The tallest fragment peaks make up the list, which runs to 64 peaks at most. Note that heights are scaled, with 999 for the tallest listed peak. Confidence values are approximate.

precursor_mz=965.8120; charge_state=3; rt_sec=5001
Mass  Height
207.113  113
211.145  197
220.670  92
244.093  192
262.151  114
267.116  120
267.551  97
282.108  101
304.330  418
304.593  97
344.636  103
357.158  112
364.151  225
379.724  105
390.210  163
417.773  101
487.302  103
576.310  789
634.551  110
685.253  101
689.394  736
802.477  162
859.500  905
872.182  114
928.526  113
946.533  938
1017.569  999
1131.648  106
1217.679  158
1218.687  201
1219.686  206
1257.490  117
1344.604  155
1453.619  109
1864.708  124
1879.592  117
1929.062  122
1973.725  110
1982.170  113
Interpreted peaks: 262.151 = y2 +SR, 390.210 = y3 +Q, 576.310 = y5 +SV, 689.394 = y6 +I, 802.477 = y7 +L, 859.500 = y8 +G, 946.533 = y9 +S, 1017.569 = y10 +A, 1217.679 = y12 +SI, 1344.604 = b11, 928.526 = y9-18, 244.093 = int(QD), 1218.687 = y12 13C, 1219.686 = y12 13C2
Possible peptides:
#1 TTQDQIDLHEYNGYSIASGLISVQSR, 90%
Mods: none
Elemental formula: C124H195N35O45
Error: +3.3 ppm
Bonds covered: 10 of 25
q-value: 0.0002
Neutral mass: 2894.414 Da
Residues whose order the peaks leave open: T1-Y11, N12-Y14, S15-I16, S22-V23, S25-R26

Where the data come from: Protease for the digest: trypsin. Data acquired on Q Exactive.